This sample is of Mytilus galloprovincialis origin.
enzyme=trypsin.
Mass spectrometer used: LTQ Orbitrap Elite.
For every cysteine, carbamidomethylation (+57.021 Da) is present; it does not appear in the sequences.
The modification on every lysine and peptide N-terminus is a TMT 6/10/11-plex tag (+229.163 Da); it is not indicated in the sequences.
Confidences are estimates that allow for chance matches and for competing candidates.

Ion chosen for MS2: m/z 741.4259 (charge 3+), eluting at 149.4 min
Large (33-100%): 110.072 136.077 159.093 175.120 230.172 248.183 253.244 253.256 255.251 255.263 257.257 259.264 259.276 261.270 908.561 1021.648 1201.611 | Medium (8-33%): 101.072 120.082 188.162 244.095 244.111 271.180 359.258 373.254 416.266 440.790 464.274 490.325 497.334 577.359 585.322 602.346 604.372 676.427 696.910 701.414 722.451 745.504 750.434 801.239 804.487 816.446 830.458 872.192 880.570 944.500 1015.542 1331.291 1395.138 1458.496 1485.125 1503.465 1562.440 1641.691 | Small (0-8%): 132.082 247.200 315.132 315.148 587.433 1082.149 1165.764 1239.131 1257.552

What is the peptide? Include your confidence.
KASYIWANEVWGAIR
Probability correct: 0.99
Lower-ranked matches: none close

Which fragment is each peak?
- imm(W), 159.093
- cleaved tag, 230.172
- b5, 1021.648
- b4, 908.561
- imm(Y), 136.077
- y10, 1201.611
- y1, 175.120
- y9, 1015.542
- y8, 944.500
- y6, 701.414
- b3^2, 373.254
- y5, 602.346
- b6^2, 604.372
- b3, 745.504
- y4, 416.266
- y2-NH3, 271.180
- b8^2, 696.910
- y7, 830.458
- a4, 880.570
- y5-NH3, 585.322
- internal ANE, 315.132
- b1, 587.433
- internal WGA, 315.148

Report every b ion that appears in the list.
b1, b3, b4, b5, b6 and b8.